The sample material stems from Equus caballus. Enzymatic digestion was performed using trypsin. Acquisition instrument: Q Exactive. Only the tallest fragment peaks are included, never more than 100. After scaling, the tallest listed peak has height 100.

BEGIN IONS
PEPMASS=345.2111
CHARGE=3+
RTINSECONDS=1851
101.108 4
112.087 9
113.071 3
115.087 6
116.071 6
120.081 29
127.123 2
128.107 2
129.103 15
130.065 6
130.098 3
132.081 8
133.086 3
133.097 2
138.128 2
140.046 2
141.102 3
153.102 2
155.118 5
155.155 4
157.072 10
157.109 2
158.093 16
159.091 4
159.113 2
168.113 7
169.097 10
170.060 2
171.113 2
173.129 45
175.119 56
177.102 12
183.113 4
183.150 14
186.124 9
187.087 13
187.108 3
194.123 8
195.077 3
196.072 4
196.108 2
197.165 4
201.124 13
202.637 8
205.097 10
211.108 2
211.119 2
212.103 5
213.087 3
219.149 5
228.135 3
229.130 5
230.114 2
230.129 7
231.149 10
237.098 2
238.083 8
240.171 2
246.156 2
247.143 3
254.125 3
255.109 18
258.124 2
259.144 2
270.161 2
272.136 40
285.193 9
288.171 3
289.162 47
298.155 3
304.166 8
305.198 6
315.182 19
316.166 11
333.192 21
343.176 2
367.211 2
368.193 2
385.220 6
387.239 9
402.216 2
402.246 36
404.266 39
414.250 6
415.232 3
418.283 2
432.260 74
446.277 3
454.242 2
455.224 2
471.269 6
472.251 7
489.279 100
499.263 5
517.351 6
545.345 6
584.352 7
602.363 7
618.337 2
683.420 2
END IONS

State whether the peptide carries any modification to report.
None to report.

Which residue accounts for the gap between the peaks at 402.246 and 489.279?
gap=87.033; residue=serine (S); residue mass=87.032

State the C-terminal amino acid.
Arginine (R).

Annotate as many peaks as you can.
175.119 y1+, 289.162 y2+, 402.246 y3+, 489.279 y4+, 602.363 y5+, 186.124 b2+, 333.192 b3+, 432.260 b4+, 545.345 b5+, 157.109 y1-H2O+, 158.093 y1-NH3+, 272.136 y2-NH3+, 385.220 y3-NH3+, 471.269 y4-H2O+, 472.251 y4-NH3+, 584.352 y5-H2O+, 683.420 y6-H2O+, 168.113 b2-H2O+, 169.097 b2-NH3+, 315.182 b3-H2O+, 316.166 b3-NH3+, 414.250 b4-H2O+, 415.232 b4-NH3+, 101.108 a1+, 305.198 a3+, 404.266 a4+, 517.351 a5+, 173.129 internal LS-CO, 177.102 internal GF-CO, 183.113 internal LS-H2O, 201.124 internal LS, 205.097 internal GF, 219.149 internal FV-CO, 228.135 internal LN, 247.143 internal FV, 304.166 internal GFV, 112.087 imm. R-NH3, 120.081 imm. F

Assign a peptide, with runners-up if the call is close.
KGFVLSLNR (99%)